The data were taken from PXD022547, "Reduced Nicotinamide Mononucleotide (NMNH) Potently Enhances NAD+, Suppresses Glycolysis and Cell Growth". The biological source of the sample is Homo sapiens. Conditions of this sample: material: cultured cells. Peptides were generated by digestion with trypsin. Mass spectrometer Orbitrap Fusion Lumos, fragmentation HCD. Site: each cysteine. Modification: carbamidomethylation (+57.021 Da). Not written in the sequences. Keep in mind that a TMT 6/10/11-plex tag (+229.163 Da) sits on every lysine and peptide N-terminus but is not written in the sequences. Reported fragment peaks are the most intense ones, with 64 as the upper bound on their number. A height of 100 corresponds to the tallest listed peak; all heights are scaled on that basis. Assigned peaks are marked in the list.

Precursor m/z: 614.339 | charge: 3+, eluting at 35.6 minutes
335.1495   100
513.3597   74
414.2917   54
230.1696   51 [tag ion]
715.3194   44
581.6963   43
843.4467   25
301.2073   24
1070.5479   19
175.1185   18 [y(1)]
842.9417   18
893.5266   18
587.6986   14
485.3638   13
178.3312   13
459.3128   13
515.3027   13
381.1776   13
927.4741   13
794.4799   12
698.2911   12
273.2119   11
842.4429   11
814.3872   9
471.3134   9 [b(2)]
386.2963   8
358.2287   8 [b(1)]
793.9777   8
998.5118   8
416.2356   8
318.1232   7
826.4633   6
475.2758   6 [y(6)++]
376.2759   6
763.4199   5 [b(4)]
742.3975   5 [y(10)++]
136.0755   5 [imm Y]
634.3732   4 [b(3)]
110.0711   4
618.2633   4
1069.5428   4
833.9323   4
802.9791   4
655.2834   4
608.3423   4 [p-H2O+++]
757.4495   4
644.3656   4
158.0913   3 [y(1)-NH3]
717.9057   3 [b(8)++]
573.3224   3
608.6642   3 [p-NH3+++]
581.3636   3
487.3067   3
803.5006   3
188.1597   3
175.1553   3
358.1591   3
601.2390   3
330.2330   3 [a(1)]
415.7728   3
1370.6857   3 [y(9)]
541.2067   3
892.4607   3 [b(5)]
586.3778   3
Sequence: QIYEEANKTMR, 0.90
Modified residues: only the fixed ones
Molecular formula: C74[13C]8H135N19[15N]2O24S
Calculated monoisotopic mass: 1839.9919 Da
Share of listed intensity explained: 16%
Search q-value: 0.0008
Protein: Crooked neck-like protein 1 (CRNKL1, Q9BZJ0)
Protein's organism: Homo sapiens
Neutral mass: 1839.995 Da